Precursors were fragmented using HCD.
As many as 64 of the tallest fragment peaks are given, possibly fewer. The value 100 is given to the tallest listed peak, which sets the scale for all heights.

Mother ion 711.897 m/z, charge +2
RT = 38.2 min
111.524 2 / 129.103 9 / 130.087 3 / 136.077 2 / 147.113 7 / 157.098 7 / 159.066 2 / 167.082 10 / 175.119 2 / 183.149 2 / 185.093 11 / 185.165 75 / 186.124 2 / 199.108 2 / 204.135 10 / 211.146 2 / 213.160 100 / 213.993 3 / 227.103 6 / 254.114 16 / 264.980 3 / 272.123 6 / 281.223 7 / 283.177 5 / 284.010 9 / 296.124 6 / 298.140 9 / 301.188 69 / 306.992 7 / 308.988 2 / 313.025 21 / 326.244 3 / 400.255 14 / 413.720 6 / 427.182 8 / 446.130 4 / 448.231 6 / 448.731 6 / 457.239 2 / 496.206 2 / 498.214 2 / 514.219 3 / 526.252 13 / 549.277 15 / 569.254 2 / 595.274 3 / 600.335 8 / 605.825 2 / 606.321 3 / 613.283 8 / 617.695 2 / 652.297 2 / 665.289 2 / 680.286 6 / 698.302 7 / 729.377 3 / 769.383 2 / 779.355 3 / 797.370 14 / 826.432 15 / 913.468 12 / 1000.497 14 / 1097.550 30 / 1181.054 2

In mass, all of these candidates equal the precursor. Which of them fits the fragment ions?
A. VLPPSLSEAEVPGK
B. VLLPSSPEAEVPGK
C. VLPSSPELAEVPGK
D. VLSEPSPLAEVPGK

The answer is VLLPSSPEAEVPGK, option B. Count of matched b and y ions: 8 for A, 16 for B, 7 for C and 7 for D.

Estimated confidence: firm
Fragment matches: y1-H2O (129.103), y1-NH3 (130.087), y1 (147.113), PS-CO internal (157.098), PS-H2O internal (167.082), LP-CO internal (183.149), PS internal (185.093), a2 (185.165), y2-H2O (186.124), PE-CO internal (199.108), y2 (204.135), LP internal (211.146), b2 (213.160), PE internal (227.103), PSS-H2O internal (254.114), PSS internal (272.123), y3-H2O (283.177), PEA internal (298.140), y3 (301.188), b3 (326.244), y4 (400.255), y8++ (413.720), PEAE internal (427.182), y9-H2O++ (448.231), y9-H2O++ M+1 (448.731), y9++ (457.239), PEAEV internal (526.252), y11++ (549.277), PSSPEA internal (569.254), y6 (600.335), y12++ (605.825), y12++ M+1 (606.321), y7 (729.377), y8 (826.432), y9 (913.468), y10 (1000.497), y11 (1097.550)